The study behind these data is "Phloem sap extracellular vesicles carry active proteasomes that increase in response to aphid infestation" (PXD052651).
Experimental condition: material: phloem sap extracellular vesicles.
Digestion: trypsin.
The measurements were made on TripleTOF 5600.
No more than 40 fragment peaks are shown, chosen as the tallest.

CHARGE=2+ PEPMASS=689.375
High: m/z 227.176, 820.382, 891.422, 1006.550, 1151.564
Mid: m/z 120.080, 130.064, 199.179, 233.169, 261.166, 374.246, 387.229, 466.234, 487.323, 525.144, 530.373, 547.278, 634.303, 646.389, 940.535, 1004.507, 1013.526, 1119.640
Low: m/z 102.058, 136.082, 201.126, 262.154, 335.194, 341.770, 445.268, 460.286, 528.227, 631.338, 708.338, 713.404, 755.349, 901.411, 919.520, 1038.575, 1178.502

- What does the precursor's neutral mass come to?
  From (m/z − 1.00728) × 2 we get 1376.735 Da.

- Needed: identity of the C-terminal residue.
  Lysine, written K.

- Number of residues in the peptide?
  12 amino acid residues.

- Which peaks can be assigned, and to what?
  335.194 → y3 +TSK
547.278 → y5 +PD
634.303 → y6 +S
820.382 → y7 +W
891.422 → y8 +A
1004.507 → y9 +I
1151.564 → y10 +F
227.176 → b2 +II
374.246 → b3 +F
487.323 → b4 +I
199.179 → a2
120.080 → immonium F

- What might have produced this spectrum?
  IIFIAWSPDTSK, probability 99%

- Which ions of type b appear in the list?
  b2, b3 and b4.

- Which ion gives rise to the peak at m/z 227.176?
  The ion b2 gives the peak at m/z 227.176; it corresponds to the first 2 residues (II), charge 1+.